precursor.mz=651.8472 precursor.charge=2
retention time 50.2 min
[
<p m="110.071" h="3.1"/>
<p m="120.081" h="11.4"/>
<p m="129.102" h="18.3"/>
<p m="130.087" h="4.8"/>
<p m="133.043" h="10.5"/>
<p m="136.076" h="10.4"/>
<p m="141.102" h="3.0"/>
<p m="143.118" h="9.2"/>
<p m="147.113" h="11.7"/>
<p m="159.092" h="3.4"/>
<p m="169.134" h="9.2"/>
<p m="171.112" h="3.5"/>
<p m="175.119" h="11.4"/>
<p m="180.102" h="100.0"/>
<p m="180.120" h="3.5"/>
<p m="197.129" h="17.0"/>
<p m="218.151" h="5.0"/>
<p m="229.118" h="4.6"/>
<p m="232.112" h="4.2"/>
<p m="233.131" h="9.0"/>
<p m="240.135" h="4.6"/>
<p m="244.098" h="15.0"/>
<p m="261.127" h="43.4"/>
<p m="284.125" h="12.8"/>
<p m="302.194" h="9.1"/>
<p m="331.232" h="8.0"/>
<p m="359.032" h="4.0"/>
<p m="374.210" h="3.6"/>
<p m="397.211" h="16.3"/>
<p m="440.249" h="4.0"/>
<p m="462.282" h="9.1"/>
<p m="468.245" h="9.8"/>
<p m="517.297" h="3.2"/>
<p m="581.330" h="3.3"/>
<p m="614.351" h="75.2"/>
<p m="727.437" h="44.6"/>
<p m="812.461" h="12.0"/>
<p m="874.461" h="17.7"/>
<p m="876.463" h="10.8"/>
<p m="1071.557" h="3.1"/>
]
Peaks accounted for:
immonium C(cam)	133.043
y1	175.119
b2	229.118
y8	874.461
Candidates, best first:
  LDTVC[+57.0215]LNAGLAR, probability 60%
  LDASNAATLDIAK, probability 10%
Precursor neutral mass: 1301.680 Da

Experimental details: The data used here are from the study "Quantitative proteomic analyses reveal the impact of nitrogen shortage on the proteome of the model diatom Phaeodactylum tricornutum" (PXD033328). Sample source (organism): Phaeodactylum tricornutum. For digestion, trypsin was used. Data were collected with HCD fragmentation on Q Exactive HF.